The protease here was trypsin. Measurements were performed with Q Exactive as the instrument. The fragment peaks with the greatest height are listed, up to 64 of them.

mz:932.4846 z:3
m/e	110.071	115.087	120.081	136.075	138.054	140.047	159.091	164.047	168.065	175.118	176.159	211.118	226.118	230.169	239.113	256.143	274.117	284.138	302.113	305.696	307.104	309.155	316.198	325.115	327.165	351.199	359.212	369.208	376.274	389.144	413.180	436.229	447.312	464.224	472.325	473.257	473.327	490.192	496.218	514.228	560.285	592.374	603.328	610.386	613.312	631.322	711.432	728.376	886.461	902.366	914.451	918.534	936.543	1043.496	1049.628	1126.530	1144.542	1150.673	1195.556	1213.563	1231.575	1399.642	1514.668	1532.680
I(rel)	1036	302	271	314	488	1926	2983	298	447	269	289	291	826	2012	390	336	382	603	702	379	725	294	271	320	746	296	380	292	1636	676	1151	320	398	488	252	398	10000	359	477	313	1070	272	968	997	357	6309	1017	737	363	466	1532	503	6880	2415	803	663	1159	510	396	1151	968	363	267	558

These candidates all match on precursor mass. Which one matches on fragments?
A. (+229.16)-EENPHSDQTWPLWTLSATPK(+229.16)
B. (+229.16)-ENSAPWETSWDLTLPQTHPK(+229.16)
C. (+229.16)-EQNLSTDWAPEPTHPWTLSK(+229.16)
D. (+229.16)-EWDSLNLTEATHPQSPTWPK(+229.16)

Answer: B

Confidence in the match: very strong, 99%
Fragment matches:
ion	m/z
imm. H	110.071
imm. W	159.091
internal-TH-CO	211.118
internal-PQ	226.118
intact tag	230.169
internal-TH	239.113
internal-PW-CO	256.143
internal-SW	274.117
internal-PW	284.138
internal-WD	302.113
y3++	305.696
internal-PQT-H2O	309.155
internal-PQT	327.165
b1	359.212
y1	376.274
internal-SWD	389.144
internal-PWE	413.180
internal-PQTH	464.224
b2	473.257
y2	473.327
internal-TSWD	490.192
internal-PWET	514.228
b3	560.285
y3-H2O	592.374
a4	603.328
y3	610.386
b4-H2O	613.312
b4	631.322
y4	711.432
b5	728.376
a6	886.461
b6	914.451
y6-H2O	918.534
y6	936.543
b7	1043.496
y7	1049.628
b8-H2O	1126.530
b8	1144.542
y8	1150.673
b9-H2O	1213.563
b9	1231.575
b10-H2O	1399.642
b11-H2O	1514.668
b11	1532.680